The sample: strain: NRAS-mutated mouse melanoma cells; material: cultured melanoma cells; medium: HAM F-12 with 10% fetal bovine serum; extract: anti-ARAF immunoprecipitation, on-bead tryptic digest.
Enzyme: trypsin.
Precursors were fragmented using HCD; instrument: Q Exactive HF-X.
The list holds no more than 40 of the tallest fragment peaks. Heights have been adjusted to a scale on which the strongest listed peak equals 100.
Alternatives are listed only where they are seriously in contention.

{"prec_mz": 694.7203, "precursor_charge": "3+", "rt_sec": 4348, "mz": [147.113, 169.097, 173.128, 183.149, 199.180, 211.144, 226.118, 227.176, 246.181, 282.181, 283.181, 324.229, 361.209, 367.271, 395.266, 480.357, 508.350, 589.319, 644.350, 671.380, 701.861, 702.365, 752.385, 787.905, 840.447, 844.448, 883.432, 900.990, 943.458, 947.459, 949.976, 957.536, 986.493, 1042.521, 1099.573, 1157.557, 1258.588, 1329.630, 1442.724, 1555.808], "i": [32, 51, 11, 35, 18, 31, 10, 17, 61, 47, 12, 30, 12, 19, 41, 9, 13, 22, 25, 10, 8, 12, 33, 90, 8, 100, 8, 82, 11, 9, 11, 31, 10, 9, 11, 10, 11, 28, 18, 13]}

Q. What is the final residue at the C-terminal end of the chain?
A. Residue: lysine (K).

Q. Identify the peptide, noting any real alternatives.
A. APILIATDVASRGLDVEDVK
Confidence in the match: firm

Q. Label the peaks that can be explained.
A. 147.11 is y1+, 169.10 is b2+, 183.15 is internal PI-CO, 199.18 is internal IL-CO, 211.14 is internal PI, 227.18 is internal IL, 246.18 is y2+, 282.18 is b3+, 324.23 is internal PIL, 361.21 is y3+, 367.27 is a4+, 395.27 is b4+, 480.36 is a5+, 508.35 is b5+, 589.32 is y5+, 644.35 is y12++, 701.86 is y13++, 702.37 is y13++ M+1, 752.39 is y14++, 787.91 is y15++, 844.45 is y16++, 900.99 is y17++, 957.54 is y18++, 1099.57 is y10-H2O+

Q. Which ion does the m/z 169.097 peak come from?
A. You are looking at b2+ at m/z 169.097, which corresponds to the first 2 residues (AP), charge 1+.

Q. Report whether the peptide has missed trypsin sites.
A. Yes, 1: after R12.

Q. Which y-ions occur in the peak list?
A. y1, y2, y3, y5, y12, y13, y14, y15, y16, y17 and y18.